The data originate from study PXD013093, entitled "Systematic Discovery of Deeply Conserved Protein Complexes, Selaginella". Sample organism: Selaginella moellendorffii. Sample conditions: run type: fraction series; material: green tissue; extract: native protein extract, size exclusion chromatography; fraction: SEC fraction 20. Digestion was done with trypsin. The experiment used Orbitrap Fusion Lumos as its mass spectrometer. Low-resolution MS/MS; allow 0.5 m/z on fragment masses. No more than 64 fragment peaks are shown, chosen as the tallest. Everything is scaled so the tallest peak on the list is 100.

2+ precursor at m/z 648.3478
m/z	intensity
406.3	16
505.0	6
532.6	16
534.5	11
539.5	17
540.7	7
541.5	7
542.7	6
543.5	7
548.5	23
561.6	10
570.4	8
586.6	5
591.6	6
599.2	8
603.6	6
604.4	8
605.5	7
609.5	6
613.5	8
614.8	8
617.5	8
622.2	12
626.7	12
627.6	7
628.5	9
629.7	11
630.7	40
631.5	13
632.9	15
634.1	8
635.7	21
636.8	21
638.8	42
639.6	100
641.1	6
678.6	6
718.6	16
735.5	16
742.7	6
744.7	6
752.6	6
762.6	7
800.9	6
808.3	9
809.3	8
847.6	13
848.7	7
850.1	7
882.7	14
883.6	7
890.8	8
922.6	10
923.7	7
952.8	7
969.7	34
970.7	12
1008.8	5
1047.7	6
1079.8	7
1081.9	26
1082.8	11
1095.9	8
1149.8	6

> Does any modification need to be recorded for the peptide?
No, nothing to report.

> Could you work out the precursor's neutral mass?
A neutral mass of 1294.681 Da follows from (m/z − 1.00728) × 2.

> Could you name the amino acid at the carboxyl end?
Lysine, i.e. K.

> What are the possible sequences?
LTSFEALQSATK (98%)

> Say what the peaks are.
y4 at 406.3 | y5 at 534.5 | y7 at 718.6 | y8 at 847.6 | y10 at 1081.9 | b7 at 762.6 | b8 at 890.8 | b11 at 1149.8 | b7-H2O at 744.7 | parent-H2O++ at 639.6 | y8 isotope at 848.7 | y10 isotope at 1082.8

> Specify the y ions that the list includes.
y4, y5, y7, y8 and y10.

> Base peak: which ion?
That's parent-H2O++ at m/z 639.6, in other words the whole peptide after loss of water.

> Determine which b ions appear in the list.
b7, b8 and b11.